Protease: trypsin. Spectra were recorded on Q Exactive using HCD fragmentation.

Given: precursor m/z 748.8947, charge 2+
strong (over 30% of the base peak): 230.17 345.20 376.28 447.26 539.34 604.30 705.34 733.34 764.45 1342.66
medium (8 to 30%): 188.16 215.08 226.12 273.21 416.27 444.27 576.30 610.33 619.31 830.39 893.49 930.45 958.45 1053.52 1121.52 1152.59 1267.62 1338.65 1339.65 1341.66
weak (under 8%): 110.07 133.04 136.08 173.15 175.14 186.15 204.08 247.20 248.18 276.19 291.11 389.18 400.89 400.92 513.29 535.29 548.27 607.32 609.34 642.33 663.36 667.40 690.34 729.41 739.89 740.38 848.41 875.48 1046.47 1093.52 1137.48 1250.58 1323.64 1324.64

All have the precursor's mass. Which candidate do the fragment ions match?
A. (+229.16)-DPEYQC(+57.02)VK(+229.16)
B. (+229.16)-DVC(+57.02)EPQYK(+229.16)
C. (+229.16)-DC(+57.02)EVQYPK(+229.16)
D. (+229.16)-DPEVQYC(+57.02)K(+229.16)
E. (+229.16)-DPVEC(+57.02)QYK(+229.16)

Choose B, (+229.16)-DVC(+57.02)EPQYK(+229.16). Matches among the b and y ions: 4 for A, 14 for B, 6 for C, 4 for D and 8 for E.

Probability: 99%
What each peak is: 133.04 = immonium C(cam); 136.08 = immonium Y; 226.12 = internal PQ; 230.17 = intact tag; 345.20 = b1; 376.28 = y1; 389.18 = internal PQY; 416.27 = a2; 444.27 = b2; 539.34 = y2; 576.30 = a3; 604.30 = b3; 667.40 = y3; 705.34 = a4; 733.34 = b4; 739.89 = parent-H2O 2+; 740.38 = parent-NH3 2+; 764.45 = y4; 830.39 = b5; 875.48 = y5-H2O; 893.49 = y5; 930.45 = a6; 958.45 = b6; 1053.52 = y6; 1093.52 = a7; 1121.52 = b7; 1152.59 = y7